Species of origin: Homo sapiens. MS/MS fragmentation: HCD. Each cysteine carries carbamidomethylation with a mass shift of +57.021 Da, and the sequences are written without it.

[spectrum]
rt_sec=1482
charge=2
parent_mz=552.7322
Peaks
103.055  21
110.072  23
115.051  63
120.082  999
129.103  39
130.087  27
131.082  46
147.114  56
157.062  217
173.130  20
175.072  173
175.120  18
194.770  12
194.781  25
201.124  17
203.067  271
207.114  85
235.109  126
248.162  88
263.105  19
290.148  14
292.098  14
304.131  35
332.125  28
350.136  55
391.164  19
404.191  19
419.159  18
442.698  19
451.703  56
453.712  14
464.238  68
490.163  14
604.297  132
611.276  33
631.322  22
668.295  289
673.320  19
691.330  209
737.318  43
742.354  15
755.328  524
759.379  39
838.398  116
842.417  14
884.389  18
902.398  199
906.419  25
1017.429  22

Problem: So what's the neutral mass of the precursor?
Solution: 1103.450 Da, calculated as (m/z − 1.00728) × 2.

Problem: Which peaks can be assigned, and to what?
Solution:
- y(1), 147.114
- y(2), 248.162
- y(4), 464.238
- y(5), 611.276
- y(6), 668.295
- y(7), 755.328
- y(8), 902.398
- y(8)(2+), 451.703
- y(9), 1017.429
- b(2), 203.067
- b(3), 350.136
- y(1)-H2O, 129.103
- y(1)-NH3, 130.087
- y(6)-CH4SO, 604.297
- y(7)-CH4SO, 691.330
- y(7)-H2O, 737.318
- y(8)-CH4SO, 838.398
- y(8)-H2O, 884.389
- y(8)-H2O(2+), 442.698
- b(3)-H2O, 332.125
- b(4)-H2O, 419.159
- a(2), 175.072
- internal FS-CO, 207.114
- internal FS, 235.109
- internal DF, 263.105
- internal SGM[+15.9949], 292.098
- immonium F, 120.082

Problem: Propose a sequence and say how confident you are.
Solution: SDFSGM[+15.9949]SETK
Confidence in the match: secure, 99%

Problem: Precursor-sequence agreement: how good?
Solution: Error in ppm: +5.2 (calculated m/z 552.7293).

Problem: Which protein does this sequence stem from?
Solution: Serpin B5 (SERPINB5, P36952), residues 302 to 311.

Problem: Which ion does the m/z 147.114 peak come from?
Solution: m/z: 147.114 | Ion: y(1) | Description: the last residue (K), charge 1+